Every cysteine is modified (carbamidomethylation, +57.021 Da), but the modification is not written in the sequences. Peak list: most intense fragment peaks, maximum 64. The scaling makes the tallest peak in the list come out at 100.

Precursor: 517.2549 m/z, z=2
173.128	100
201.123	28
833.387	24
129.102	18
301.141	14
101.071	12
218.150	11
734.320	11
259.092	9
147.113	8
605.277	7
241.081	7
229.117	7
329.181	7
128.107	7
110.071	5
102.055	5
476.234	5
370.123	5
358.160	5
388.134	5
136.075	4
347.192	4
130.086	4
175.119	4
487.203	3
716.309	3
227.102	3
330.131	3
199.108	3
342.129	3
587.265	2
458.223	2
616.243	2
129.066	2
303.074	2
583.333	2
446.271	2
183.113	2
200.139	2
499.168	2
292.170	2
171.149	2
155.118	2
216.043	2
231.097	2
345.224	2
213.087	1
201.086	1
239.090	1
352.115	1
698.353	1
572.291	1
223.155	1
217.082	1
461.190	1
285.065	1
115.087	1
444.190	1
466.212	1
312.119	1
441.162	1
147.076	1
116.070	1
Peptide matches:
* TVVEEEEAK, probability 99%
Mods: none
Precursor error: -2.2 ppm
Share of listed intensity explained: 76%
Identified fragments:
173.128	100 <a2+>
201.123	28 <b2+>
833.387	24 <y7+>
129.102	18 <y1-H2O+>
301.141	14 <n/a>
101.071	12 <n/a>
218.150	11 <y2+>
734.320	11 <y6+>
259.092	9 <EE internal>
147.113	8 <y1+>
605.277	7 <y5+>
241.081	7 <EE-H2O internal>
229.117	7 <VE internal>
329.181	7 <y3-H2O+>
128.107	7 <n/a>
110.071	5 <n/a>
102.055	5 <E immonium>
476.234	5 <y4+>
370.123	5 <EEE-H2O internal>
358.160	5 <VEE internal>
388.134	5 <EEE internal>
136.075	4 <n/a>
347.192	4 <y3+>
130.086	4 <y1-NH3+>
175.119	4 <n/a>
487.203	3 <VEEE internal>
716.309	3 <y6-H2O+>
227.102	3 <n/a>
330.131	3 <EEA internal>
199.108	3 <n/a>
342.129	3 <n/a>
587.265	2 <y5-H2O+>
458.223	2 <y4-H2O+>
616.243	2 <n/a>
129.066	2 <n/a>
303.074	2 <n/a>
583.333	2 <n/a>
446.271	2 <n/a>
183.113	2 <b2-H2O+>
200.139	2 <y2-H2O+>
499.168	2 <n/a>
292.170	2 <n/a>
171.149	2 <n/a>
155.118	2 <n/a>
216.043	2 <n/a>
231.097	2 <EE-CO internal>
345.224	2 <n/a>
213.087	1 <n/a>
201.086	1 <EA internal>
239.090	1 <n/a>
352.115	1 <n/a>
698.353	1 <n/a>
572.291	1 <n/a>
223.155	1 <n/a>
217.082	1 <n/a>
461.190	1 <n/a>
285.065	1 <n/a>
115.087	1 <n/a>
444.190	1 <n/a>
466.212	1 <n/a>
312.119	1 <EEA-H2O internal>
441.162	1 <n/a>
147.076	1 <n/a>
116.070	1 <n/a>

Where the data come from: The biological material was derived from Arabidopsis thaliana. Experimental condition: genotype: FER-GFP transgenic; treatment: FER-GFP pull-down. The proteins had been digested by trypsin. Tandem mass spectra were obtained on Q Exactive Plus by means of HCD fragmentation.